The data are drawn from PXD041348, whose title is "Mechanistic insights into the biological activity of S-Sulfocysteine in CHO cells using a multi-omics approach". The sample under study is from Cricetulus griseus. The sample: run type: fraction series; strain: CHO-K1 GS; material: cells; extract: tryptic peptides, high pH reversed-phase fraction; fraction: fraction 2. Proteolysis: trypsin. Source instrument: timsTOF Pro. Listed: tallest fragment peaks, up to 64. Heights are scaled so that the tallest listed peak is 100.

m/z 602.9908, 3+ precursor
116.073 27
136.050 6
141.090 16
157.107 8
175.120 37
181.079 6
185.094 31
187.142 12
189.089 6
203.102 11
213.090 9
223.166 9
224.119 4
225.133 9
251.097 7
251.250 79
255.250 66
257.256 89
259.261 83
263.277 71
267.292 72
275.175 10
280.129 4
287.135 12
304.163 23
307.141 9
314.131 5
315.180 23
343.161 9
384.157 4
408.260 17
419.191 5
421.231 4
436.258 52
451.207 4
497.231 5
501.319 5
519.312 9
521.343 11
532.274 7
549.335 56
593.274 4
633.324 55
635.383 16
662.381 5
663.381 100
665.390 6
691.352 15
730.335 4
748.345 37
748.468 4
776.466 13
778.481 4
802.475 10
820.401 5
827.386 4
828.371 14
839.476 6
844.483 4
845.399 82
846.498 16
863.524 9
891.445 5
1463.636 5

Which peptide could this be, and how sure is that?
* [TMTpro]-MINLSVPDTIDER	0.99

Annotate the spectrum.
mz,ion
157.107,y1-H2O
175.120,y1
287.135,y2-NH3
304.163,y2
408.260,a1
419.191,y3
436.258,b1
521.343,a2
532.274,y4
549.335,b2
633.324,y5
635.383,a3
663.381,b3
730.335,y6-H2O
748.345,y6
748.468,a4
776.466,b4
827.386,y7-H2O
828.371,y7-NH3
845.399,y7